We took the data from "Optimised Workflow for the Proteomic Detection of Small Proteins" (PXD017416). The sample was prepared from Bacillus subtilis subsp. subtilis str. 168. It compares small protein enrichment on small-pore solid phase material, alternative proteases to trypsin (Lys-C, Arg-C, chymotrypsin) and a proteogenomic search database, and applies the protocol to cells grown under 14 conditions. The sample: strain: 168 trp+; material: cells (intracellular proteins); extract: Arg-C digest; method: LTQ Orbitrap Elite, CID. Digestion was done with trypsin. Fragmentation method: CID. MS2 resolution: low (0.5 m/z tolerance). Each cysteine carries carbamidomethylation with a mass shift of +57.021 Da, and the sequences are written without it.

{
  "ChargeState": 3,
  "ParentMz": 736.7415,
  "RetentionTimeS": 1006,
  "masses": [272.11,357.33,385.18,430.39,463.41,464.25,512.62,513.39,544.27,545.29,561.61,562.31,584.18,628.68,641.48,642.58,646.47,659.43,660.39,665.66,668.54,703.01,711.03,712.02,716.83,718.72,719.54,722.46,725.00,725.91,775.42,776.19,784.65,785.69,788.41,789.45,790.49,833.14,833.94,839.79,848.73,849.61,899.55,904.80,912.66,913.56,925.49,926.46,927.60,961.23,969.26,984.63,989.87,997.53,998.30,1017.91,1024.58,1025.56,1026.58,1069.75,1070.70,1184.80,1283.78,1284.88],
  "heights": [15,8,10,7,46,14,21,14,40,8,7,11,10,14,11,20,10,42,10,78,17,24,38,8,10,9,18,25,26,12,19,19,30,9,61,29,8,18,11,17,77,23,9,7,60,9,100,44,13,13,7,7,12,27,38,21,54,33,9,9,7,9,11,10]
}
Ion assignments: 430.39 -> y4, 544.27 -> y5 +N, 659.43 -> y6 +D, 788.41 -> y7 +E, 925.49 -> y8 +H, 463.41 -> y8²⁺, 1024.58 -> y9 +V, 562.31 -> y10²⁺ +V, 784.65 -> y14²⁺, 848.73 -> y15²⁺ +K, 912.66 -> y16²⁺ +K, 969.26 -> y17²⁺ +L, 646.47 -> y17³⁺, 997.53 -> y18²⁺ +G, 665.66 -> y18³⁺, 272.11 -> b3 +TLG, 385.18 -> b4 +L, 641.48 -> b6 +KK, 984.63 -> b9 +TNQ, 1184.80 -> b11 +TV, 1283.78 -> b12 +V, 642.58 -> b12²⁺, 711.03 -> b13²⁺ +H, 833.14 -> b15²⁺ +ED, 961.23 -> b18²⁺ +NAA, 1017.91 -> b19²⁺ +I, 725.00 -> y13-H2O²⁺, 357.33 -> a4, 775.42 -> b14²⁺ or y14-H2O²⁺, 545.29 -> y5 13C, 660.39 -> y6 13C, 789.45 -> y7 13C, 926.46 -> y8 13C, 1025.56 -> y9 13C, 1284.88 -> b12 13C
ID: TLGLKKTNQTVVHEDNAAIR
Confidence in the match: almost certain
Alternatives: none close
Modifications: none
Calculated monoisotopic mass: 2207.2022 Da
Bonds covered: 15 of 19
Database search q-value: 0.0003
Taxon: Bacillus subtilis
Neutral mass: 2207.203 Da
Order not fixed by the main ion series: T1-L2, T7-Q9